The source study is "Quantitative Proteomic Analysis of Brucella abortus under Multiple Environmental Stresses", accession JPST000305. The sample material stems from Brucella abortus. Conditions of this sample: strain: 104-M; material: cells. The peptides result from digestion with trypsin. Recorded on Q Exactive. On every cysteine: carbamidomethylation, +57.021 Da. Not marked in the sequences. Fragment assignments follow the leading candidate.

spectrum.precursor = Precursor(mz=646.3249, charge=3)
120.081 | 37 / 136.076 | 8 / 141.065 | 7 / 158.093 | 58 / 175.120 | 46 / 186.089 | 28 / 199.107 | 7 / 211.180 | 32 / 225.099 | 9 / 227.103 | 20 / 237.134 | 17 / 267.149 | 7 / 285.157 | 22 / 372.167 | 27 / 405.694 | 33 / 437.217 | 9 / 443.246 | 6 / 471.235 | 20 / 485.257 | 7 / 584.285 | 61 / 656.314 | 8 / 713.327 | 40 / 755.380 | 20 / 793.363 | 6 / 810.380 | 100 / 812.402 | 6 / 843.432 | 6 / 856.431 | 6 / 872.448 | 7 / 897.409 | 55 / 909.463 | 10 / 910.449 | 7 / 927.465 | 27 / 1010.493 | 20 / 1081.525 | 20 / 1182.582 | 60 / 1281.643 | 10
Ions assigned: 120.081 (Imm-F), 158.093 (a2), 175.120 (y1), 186.089 (b2), 199.107 (internal PE-CO), 225.099 (internal SH), 227.103 (internal PE), 237.134 (internal HV), 267.149 (b3-H2O), 285.157 (b3), 372.167 (internal FSH), 405.694 (y6++), 437.217 (y3), 471.235 (internal VFSH), 584.285 (y4), 656.314 (b6), 713.327 (y5), 755.380 (b7), 793.363 (y6-NH3), 810.380 (y6), 856.431 (b8), 897.409 (y7), 909.463 (b9-H2O), 910.449 (b9-NH3), 927.465 (b9), 1010.493 (y8), 1081.525 (y9), 1182.582 (y10), 1281.643 (y11)
Proposed peptide: NAVFSHVTALSPEFFDR - 99%
Error: +2.6 ppm | Share of listed intensity explained: 91% | Bonds covered: 12 of 16 | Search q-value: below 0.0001 | From protein: ABC transporter, ATP binding/permease protein (BruAb1_1700, Q57BG5) | Order not fixed by the main ion series: N1-A2, F4-H6, F15-D16